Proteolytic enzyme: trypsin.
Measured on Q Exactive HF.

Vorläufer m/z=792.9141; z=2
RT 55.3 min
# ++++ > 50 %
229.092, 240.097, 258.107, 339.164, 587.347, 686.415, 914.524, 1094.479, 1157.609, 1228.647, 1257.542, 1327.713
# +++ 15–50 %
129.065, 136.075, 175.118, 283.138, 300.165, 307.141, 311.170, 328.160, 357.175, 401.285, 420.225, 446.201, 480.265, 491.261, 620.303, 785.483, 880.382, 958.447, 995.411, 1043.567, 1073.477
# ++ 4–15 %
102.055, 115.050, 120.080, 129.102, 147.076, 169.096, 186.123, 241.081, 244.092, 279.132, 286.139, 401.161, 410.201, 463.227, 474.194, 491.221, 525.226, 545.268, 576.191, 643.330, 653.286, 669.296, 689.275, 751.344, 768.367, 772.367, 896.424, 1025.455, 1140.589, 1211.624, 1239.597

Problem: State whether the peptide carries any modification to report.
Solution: No modifications to list.

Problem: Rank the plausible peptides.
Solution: EQVANEEVVGELLR
Estimated probability: 99%
Other candidates: none in contention

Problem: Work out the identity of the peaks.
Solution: {"y1": 175.118, "y3": 401.285, "y5": 587.347, "y6": 686.415, "y7": 785.483, "y8": 914.524, "y9": 1043.567, "y10": 1157.609, "y11": 1228.647, "y12": 1327.713, "b2": 258.107, "b3": 357.175, "y10-17": 1140.589, "y11-17": 1211.624, "b2-18": 240.097, "b2-17": 241.081, "b3-18": 339.164, "b4-18": 410.201, "b5-17": 525.226, "b6-18": 653.286, "a1": 102.055, "internal NE": 244.092, "internal VGE": 286.139}